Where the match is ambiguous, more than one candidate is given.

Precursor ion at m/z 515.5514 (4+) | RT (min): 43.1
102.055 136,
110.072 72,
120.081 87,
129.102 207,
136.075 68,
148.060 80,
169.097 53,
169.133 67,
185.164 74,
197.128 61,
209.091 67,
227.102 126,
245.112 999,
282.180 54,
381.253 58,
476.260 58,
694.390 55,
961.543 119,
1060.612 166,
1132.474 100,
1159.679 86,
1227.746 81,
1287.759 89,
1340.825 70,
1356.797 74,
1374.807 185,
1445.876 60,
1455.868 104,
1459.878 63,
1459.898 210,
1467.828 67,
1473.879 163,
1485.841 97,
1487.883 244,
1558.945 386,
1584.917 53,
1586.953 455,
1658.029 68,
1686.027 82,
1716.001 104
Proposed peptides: {"VPALVHKDTVVKSVIVEPE": "confident, 99%"}
Bonds covered: 11 of 18
Measured neutral mass: 2058.176 Da
Stretches of unproven order: V1-P2, A3-L4, V5-T9, K12-S13
Annotation:
102.055: imm(E)
110.072: imm(H)
148.060: y1
169.097: internal PA
169.133: a2
197.128: b2
227.102: y2-18
245.112: y2
282.180: internal PAL
381.253: b4
961.543: b9
1060.612: b10
1159.679: b11
1356.797: b13-18
1374.807: b13
1445.876: a14
1455.868: b14-18
1473.879: b14
1586.953: b15
1658.029: a16
1686.027: b16

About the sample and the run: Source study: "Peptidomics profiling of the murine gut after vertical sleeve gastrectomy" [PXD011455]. Source organism: Mus musculus. Sample details: extract: 80% acetonitrile supernatant, HLB solid phase extraction, reduced and alkylated peptides. The peptides went into the measurement without being digested by a protease. For these measurements the instrument was Q Exactive.